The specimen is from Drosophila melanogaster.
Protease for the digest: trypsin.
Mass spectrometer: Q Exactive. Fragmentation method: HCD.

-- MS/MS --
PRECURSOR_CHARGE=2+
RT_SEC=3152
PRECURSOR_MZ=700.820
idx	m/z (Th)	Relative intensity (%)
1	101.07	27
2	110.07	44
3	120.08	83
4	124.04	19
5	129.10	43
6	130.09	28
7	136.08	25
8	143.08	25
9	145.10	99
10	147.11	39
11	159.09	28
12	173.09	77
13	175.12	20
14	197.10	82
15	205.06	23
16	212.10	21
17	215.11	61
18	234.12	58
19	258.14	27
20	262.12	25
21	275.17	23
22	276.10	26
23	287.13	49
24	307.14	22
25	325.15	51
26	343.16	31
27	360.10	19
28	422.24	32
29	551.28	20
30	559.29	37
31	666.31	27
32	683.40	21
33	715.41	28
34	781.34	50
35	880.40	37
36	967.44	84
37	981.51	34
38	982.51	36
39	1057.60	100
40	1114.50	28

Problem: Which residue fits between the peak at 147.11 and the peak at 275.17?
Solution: That is a gap of 128.06, so it matches glutamine (Q) (residue mass 128.06).

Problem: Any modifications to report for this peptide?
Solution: Negative.

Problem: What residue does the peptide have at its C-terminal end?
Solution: K, that is, lysine.

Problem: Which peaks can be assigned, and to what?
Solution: 101.07 = Imm-Q; 120.08 = Imm-F; 129.10 = y1-H2O; 130.09 = y1-NH3; 145.10 = a2; 147.11 = y1; 173.09 = b2; 234.12 = internal-NF-CO; 258.14 = y2-NH3; 262.12 = internal-NF; 275.17 = y2; 287.13 = b3; 360.10 = internal-DDE; 422.24 = y3; 551.28 = y4; 666.31 = y5; 781.34 = y6; 880.40 = y7; 967.44 = y8; 1114.50 = y9

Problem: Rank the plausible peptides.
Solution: TANFSVDDEFQK (prob. 99%)